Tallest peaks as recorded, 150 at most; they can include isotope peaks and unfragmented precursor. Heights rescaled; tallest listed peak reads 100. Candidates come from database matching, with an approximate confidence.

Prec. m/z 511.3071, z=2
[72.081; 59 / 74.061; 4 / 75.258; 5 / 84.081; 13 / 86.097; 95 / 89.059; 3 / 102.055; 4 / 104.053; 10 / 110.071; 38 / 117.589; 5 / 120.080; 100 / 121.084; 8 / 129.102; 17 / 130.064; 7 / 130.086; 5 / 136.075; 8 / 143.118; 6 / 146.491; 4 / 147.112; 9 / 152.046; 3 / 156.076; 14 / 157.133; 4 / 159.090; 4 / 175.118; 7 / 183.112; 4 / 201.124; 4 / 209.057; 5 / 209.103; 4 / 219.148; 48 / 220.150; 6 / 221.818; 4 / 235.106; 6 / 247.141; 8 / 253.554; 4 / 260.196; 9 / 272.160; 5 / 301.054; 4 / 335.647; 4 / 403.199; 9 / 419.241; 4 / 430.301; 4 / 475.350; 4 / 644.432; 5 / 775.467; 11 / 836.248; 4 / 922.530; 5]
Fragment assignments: y1 at 147.112 | y2 at 260.196 | y4 at 430.301 | y6 at 644.432 | y7 at 775.467 | y8 at 922.530 | b2 at 247.141 | y1-H2O at 129.102 | y1-NH3 at 130.086 | a2 at 219.148 | int(TLG) at 272.160 | int(MTLG) at 403.199 | immonium V at 72.081 | immonium T at 74.061 | immonium K-NH3 at 84.081 | immonium L/I at 86.097 | immonium M at 104.053 | immonium F at 120.080 | immonium F isotope at 121.084 | a2 isotope at 220.150
Possible identities:
* VFMTLGILK (confidence 99%)
Monoisotopic mass: 1020.6042 Da
Precursor error: -4.4 ppm
Share of listed intensity explained: 73%
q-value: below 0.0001
Neutral mass: 1020.600 Da

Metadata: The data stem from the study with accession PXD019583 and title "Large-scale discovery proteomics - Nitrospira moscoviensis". Sampled organism(s): Nitrospira moscoviensis. Sample conditions: run type: fraction series; strain: M-1; genome: NZ_CP011801.1; material: cells; medium: NOB mineral salts medium with nitrite; setting: membrane bioreactor, steady state; extract: soluble protein fraction, high pH reversed-phase fractionated; fraction: high pH fraction 8. Protein digestion was performed with trypsin. The data come from Q Exactive.